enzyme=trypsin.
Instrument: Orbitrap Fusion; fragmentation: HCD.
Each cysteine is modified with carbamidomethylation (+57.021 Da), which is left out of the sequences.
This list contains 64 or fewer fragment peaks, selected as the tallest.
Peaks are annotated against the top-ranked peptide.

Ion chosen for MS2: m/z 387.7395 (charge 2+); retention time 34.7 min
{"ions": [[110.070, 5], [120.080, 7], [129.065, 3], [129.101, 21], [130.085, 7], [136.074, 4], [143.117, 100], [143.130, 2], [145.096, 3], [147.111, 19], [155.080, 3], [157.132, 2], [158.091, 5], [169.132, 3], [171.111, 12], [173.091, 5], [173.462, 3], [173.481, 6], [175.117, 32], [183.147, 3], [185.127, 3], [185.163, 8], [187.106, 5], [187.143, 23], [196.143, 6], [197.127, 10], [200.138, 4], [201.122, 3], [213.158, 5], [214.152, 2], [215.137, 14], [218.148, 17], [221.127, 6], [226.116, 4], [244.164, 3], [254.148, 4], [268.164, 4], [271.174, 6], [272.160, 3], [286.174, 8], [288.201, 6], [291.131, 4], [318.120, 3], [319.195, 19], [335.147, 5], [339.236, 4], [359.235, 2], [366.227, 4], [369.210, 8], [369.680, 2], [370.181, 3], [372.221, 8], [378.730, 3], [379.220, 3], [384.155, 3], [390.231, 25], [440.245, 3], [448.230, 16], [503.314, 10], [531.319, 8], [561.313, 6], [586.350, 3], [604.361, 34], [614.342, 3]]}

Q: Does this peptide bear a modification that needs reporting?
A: No modifications to list.

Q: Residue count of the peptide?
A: It contains 8 residues.

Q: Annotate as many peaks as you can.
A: 147.111: y1 +K, 218.148: y2 +A, 319.195: y3 +T, 390.231: y4 +A, 503.314: y5 +L, 604.361: y6 +T, 171.111: b2 +GI, 272.160: b3 +T, 129.101: y1-H2O, 130.085: y1-NH3, 200.138: y2-H2O, 201.122: y2-NH3, 372.221: y4-H2O, 187.106: y4-NH3 2+, 586.350: y6-H2O, 254.148: b3-H2O, 143.117: a2, 244.164: a3, 378.730: parent-H2O 2+, 379.220: parent-NH3 2+, 145.096: int. AT-CO, 155.080: int. AT-H2O, 157.132: int. LA-CO, 173.091: int. AT, 185.127: int. LA, 187.143: int. IT-CO, 197.127: int. IT-H2O, 215.137: int. IT, 268.164: int. TLA-H2O, 286.174: int. TLA

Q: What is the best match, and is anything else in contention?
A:
- GITLATAK 0.99

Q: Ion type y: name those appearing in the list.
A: y1, y2, y3, y4, y5 and y6.

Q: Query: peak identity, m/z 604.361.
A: You are looking at y6 at m/z 604.361, which corresponds to the last 6 residues (TLATAK), charge 1+.

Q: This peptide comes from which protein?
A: Talin-1 isoform X1 (ROHU_010429, A0A498LW71), residues 2137 to 2144 (not unique: other genes encoding it, 1).